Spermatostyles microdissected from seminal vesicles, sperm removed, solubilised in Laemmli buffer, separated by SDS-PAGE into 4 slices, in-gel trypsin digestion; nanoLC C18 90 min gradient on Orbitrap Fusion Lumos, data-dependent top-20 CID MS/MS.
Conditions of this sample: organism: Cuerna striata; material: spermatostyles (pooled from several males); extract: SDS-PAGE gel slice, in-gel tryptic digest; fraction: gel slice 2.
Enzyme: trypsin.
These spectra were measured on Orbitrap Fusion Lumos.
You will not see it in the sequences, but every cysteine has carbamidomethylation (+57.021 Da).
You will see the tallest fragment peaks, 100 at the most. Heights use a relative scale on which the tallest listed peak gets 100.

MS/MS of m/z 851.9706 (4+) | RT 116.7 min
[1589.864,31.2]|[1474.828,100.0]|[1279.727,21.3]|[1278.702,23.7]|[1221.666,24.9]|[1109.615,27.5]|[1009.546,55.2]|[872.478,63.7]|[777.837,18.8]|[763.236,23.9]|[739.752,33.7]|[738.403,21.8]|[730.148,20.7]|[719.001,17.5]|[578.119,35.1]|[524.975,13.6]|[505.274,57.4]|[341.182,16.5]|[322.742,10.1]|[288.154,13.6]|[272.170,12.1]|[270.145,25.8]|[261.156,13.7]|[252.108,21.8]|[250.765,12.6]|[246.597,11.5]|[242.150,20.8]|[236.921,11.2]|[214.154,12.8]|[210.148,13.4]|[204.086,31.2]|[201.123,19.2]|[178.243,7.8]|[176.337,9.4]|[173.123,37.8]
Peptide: SLSALQLSYVDLYLIHNPVGLVHSTEAVLPR
Estimated confidence: 90%
Monoisotopic mass: 3403.8504 Da
Mass error: +0.9 ppm
Explained intensity: 52%
Backbone bonds with an ion: 8 of 30
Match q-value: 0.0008
Order not shown by the fragments: S1-L2, A4-Y9, V10-N17, P18-V19, G20-V22, S24-L29, P30-R31
Fragment annotation: 201.123 b2 | 214.154 int(LQ-28) | 242.150 int(LQ) | 252.108 int(HN) | 270.145 b3-18 | 272.170 y2 | 288.154 b3 | 341.182 b4-18 | 505.274 y9^2+ | 872.478 y8 | 1009.546 y9 | 1221.666 y22^2+ | 1278.702 y12 | 1474.828 y14